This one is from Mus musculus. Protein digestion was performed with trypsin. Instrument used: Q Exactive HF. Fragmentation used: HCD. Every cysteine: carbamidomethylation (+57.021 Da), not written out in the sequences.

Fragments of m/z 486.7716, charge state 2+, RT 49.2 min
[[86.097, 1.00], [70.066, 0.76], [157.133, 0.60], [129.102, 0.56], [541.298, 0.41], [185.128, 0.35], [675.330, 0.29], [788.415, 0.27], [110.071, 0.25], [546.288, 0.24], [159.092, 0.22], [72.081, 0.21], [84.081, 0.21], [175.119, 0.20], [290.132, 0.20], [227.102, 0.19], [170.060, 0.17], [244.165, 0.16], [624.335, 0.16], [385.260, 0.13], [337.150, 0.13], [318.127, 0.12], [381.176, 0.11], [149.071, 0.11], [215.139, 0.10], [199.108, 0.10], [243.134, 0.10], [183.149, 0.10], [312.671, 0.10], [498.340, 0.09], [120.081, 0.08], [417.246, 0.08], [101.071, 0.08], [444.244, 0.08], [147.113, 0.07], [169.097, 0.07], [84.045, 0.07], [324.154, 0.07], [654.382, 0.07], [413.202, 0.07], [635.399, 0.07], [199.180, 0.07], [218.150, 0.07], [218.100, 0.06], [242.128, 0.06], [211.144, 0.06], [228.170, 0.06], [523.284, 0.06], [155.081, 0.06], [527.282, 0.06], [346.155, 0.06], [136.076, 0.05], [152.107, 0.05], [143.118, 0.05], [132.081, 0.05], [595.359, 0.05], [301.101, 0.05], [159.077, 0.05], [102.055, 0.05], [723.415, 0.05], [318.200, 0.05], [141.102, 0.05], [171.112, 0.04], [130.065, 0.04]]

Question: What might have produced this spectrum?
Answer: ALLEEIER (very high)

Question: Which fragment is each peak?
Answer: 84.05 = imm(E-H2O), 86.10 = imm(L/I), 102.06 = imm(E), 157.13 = a2, 175.12 = y1, 185.13 = b2, 417.25 = y3, 546.29 = y4, 675.33 = y5, 788.42 = y6

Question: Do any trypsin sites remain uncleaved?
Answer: Zero.